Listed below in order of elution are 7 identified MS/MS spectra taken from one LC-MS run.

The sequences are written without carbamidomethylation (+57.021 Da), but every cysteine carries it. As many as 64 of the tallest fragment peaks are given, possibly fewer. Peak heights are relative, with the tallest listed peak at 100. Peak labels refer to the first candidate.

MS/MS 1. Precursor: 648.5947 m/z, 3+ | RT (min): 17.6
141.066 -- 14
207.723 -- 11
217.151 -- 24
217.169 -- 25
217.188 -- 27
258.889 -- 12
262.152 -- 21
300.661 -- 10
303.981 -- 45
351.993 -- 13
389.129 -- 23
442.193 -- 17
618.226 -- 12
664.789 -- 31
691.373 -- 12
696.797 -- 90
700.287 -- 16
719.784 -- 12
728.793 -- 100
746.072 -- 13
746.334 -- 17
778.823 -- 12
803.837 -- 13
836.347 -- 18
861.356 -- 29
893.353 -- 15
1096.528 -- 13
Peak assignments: b2-H2O 141.066, y2 262.152, b4 389.129, y12-CH4SO 2+ 696.797, y11 2+ 700.287, b13 2+ 719.784, y12 2+ 728.793, y15-CH4SO 2+ 861.356, y15 2+ 893.353
Rank 1: GTDDVGADM[+15.9949]QEM[+15.9949]RDESR
Confidence: probable, 90%
Modified residues: oxidation on M9 and oxidation on M12
Explained intensity: 50%
Neutral mass: 1942.762 Da

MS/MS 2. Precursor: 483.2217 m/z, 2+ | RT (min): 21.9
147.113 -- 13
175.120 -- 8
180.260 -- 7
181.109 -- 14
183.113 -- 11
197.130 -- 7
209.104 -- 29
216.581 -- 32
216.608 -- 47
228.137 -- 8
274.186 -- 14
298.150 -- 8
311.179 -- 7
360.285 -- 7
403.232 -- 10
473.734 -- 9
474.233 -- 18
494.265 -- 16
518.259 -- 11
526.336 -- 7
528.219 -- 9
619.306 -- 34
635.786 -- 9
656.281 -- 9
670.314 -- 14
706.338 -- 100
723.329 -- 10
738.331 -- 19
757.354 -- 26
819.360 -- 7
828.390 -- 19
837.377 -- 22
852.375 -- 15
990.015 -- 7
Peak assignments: y1 175.120, y2 274.186, y3 403.232, y4 518.259, y5 619.306, y6 706.338, y7-H2O 819.360, y7 837.377
Rank 1: GAMSTDEVR
Confidence: confident, 99%
Modified residues: none
Explained intensity: 35%
Neutral mass: 964.429 Da
Apparently also in the isolation window: HAFGDQYK, 2+, precursor 483.23. Ions: y1 147.113, b2 209.104, b5 528.219, b6 656.281, y6 757.354, y7 828.390

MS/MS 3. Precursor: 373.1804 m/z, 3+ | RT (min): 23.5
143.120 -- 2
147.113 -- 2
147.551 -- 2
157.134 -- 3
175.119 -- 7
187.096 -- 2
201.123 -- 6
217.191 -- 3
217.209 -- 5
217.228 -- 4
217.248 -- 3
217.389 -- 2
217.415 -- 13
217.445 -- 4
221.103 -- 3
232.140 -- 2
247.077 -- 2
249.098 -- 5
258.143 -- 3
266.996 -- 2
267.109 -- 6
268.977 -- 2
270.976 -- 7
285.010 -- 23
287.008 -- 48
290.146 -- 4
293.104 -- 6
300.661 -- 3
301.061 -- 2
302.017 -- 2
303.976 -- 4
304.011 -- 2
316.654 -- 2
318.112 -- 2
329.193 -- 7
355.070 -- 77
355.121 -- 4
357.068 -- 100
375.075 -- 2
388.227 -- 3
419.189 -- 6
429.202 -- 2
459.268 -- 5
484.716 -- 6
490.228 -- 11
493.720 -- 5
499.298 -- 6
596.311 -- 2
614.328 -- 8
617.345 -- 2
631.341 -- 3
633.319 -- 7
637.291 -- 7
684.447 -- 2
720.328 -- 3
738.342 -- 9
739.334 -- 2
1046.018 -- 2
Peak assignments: y1 175.119, y2 290.146, y3 419.189, y7-H2O 2+ 429.202, y4 490.228, y8-H2O 2+ 493.720, y5 637.291, y6-H2O 720.328, y6 738.342
Rank 1: IEHTFAEDR
Confidence: probable, 90%
Modified residues: none
Explained intensity: 12%
Neutral mass: 1116.519 Da
Apparently also in the isolation window: MDAVPGR, 2+, precursor 373.19. Ions: y2 232.140, b2 247.077, b3 318.112, y3 329.193, y5 499.298, y6 614.328

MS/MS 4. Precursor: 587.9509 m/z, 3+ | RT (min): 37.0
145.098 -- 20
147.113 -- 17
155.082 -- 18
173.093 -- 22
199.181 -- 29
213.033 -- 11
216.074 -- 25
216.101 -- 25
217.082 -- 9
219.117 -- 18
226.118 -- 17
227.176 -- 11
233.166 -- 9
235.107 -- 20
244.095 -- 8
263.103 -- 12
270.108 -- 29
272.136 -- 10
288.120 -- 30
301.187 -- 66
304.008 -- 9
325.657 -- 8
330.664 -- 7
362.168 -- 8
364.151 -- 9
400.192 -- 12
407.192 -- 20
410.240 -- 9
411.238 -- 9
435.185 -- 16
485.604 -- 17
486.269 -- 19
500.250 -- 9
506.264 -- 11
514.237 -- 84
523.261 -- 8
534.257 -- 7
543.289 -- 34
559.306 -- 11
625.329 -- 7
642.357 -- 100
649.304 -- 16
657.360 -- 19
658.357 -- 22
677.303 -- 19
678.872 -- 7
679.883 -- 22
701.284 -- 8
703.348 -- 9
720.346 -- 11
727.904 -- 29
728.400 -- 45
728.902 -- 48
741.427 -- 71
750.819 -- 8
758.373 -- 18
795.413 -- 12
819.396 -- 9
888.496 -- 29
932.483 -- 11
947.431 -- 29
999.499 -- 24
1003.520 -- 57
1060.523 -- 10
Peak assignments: a2 219.117, y5 2+ 330.664, y8 2+ 500.250, y4 523.261, y12 2+ 758.373, y8 999.499
Rank 1: M[+15.9949]VCDIKPEIHANYR
Confidence: probable, 90%
Modified residues: oxidation on M1
Explained intensity: 6%
Neutral mass: 1760.831 Da
Apparently also in the isolation window: ATDFVVNQPGK, 2+, precursor 588.31. Ions: y1 147.113, b2 173.093, b3 288.120, y3 301.187, b4 435.185, b5 534.257, y5 543.289, y6 642.357, y7 741.427, y8 888.496, y9 1003.520

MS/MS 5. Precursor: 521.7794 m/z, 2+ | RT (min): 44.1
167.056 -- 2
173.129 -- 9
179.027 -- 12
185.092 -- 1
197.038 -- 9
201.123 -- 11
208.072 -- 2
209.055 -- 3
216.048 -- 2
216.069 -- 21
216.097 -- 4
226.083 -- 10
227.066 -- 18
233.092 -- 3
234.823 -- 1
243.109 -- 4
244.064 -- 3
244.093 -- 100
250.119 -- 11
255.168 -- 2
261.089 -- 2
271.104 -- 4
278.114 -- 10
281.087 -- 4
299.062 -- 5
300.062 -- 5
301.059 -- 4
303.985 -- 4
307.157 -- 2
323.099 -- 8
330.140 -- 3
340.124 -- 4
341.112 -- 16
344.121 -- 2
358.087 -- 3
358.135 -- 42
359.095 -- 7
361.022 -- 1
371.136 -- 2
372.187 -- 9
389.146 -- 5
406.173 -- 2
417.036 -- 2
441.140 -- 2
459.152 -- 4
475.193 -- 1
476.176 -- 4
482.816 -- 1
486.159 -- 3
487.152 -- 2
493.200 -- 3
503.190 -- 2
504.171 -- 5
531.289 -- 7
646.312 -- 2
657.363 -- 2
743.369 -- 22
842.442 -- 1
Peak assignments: a2 173.129, b2 201.123, y7 2+ 372.187, y5 531.289, y6 646.312, y7 743.369, y8 842.442
Rank 1: SLVPDGVAER
Confidence: probable, 90%
Modified residues: none
Explained intensity: 14%
Neutral mass: 1041.544 Da

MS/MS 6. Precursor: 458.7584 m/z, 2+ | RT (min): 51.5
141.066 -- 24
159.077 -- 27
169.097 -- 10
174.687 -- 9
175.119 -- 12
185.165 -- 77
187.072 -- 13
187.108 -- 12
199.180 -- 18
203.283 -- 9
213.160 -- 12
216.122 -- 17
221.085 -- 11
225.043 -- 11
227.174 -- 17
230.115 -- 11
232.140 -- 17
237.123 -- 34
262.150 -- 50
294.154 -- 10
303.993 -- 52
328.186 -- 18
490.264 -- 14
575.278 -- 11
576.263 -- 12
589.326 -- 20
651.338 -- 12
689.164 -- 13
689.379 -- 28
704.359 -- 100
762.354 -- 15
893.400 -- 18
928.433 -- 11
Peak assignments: y1 175.119, a2 185.165, b2 213.160, y4-NH3 2+ 237.123, y2 262.150, b3 328.186, y4 490.264, y5 589.326, y6 704.359
Rank 1: LVDVLDSR
Confidence: confident, 99%
Modified residues: none
Explained intensity: 46%
Neutral mass: 915.502 Da

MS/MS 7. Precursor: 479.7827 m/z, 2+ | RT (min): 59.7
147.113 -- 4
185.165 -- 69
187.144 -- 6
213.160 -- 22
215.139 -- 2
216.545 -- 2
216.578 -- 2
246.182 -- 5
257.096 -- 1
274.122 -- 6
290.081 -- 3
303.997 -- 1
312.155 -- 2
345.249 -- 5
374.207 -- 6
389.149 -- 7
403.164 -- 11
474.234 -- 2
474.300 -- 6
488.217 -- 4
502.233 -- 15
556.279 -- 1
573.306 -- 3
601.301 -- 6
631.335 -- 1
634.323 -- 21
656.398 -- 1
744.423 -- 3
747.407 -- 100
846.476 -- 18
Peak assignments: y1 147.113, a2 187.144, b2 215.139, y6 631.335, y7 744.423
Rank 1: TLLNLAEGK
Confidence: probable, 90%
Modified residues: none
Explained intensity: 5%
Neutral mass: 957.551 Da

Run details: Sample: Danio rerio. Study of the role of Bbs1/BBSome in zebrafish photoreceptor outer segment protein composition. Outer segments were mechanically isolated and sucrose-gradient enriched from adult (5 month) zygotic bbs1 mutants and wild-type sibling controls (4 pooled samples each) and analysed by label-free quantitative proteomics. Experimental condition: material: photoreceptor outer segments (retina); genotype: bbs1 knockout; time: adult, 5 months; extract: sucrose gradient enriched outer segments. The proteins had been digested by trypsin. MS instrument: Q Exactive HF | fragmentation: HCD.